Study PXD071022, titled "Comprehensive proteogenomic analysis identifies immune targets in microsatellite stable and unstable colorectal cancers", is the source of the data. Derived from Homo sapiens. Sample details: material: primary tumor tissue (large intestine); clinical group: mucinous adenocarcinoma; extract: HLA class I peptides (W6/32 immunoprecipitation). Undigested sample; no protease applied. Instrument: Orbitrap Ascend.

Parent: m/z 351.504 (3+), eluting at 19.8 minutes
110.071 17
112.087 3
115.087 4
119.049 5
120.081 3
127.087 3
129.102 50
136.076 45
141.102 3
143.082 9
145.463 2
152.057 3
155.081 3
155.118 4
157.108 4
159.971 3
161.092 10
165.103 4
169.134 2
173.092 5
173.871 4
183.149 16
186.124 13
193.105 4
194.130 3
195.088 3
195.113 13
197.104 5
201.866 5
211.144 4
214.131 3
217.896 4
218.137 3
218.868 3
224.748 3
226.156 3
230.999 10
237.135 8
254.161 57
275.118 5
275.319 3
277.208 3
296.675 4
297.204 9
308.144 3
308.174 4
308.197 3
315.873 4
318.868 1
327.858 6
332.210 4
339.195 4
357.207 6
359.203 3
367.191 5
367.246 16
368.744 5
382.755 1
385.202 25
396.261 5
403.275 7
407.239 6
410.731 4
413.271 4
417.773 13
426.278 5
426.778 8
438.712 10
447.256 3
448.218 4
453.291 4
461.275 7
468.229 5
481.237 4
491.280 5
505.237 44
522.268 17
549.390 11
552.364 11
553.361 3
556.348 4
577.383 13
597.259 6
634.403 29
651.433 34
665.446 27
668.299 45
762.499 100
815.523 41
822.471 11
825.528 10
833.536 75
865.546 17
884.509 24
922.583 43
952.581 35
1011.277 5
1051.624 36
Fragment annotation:
y(4) 448.22
y(5) +G 505.24
y(6) +Y 668.30
b(2) +RP 254.16
b(3) +M 385.20
b(3)^2+ 193.11
b(7)^2+ 438.71
b(2)-NH3 237.14
b(3)-H2O 367.19
a(3) 357.21
Imm-R-NH3 112.09
Imm-Y 136.08
Match: RPMYGRDSA, 99%
Chemical formula: C43H69N15O14S; Monoisotopic mass: 1051.4869 Da; Cleavages seen: 5 of 8; Protein match: Emerin (EMD, P50402); Species: Homo sapiens; Observed mass: 1051.490 Da; Order not shown by the fragments: R1-P2, R6-D7, S8-A9